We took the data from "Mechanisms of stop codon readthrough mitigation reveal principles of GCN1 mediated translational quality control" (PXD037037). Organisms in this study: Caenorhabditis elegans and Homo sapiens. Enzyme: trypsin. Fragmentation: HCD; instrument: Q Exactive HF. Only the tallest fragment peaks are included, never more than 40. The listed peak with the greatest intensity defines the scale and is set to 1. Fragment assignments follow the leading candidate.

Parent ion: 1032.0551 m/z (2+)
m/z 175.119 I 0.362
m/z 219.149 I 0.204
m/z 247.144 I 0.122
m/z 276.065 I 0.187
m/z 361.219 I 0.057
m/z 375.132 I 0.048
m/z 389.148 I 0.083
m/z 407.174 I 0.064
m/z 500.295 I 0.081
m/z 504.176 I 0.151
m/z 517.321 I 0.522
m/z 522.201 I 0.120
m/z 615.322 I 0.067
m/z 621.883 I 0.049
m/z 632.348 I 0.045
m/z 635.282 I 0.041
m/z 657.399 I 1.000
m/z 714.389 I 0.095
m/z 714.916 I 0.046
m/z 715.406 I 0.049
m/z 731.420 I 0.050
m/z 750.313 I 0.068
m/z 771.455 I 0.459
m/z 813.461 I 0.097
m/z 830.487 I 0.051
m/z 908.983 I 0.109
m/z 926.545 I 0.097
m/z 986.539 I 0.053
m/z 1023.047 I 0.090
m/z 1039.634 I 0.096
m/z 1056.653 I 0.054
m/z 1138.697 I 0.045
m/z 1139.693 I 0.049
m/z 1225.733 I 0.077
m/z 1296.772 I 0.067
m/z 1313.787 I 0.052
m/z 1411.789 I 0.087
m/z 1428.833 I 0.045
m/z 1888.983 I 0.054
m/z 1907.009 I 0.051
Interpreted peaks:
  175.119 y1+
  517.321 y4+
  632.348 y5+
  731.420 y6+
  830.487 y7+
  1056.653 y9+
  621.883 y11++
  1313.787 y12+
  657.399 y12++
  714.916 y13++
  771.455 y14++
  908.983 y16++
  247.144 b2+
  407.174 b3+
  522.201 b4+
  635.282 b5+
  750.313 b6+
  1888.983 b17+
  500.295 y4-NH3+
  615.322 y5-NH3+
  714.389 y6-NH3+
  813.461 y7-NH3+
  926.545 y8-NH3+
  1039.634 y9-NH3+
  1138.697 y10-NH3+
  1225.733 y11-NH3+
  1296.772 y12-NH3+
  1411.789 y13-NH3+
  219.149 a2+
  1023.047 prec-H2O++
  276.065 int. C(cam)D
  375.132 int. VC(cam)D
  389.148 int. C(cam)DL
  504.176 int. C(cam)DLD
  1139.693 y10-NH3+ isotope
Sequences that fit:
- FVC(cam)DLDASVLLVVDSVRR, confident
Formula: C90H151N25O28S
Theoretical neutral mass: 2062.0881 Da
Explained intensity: 95%
Protein's organism: Caenorhabditis elegans
Stretches of unproven order: F1-V2, S8-V9, S15-R17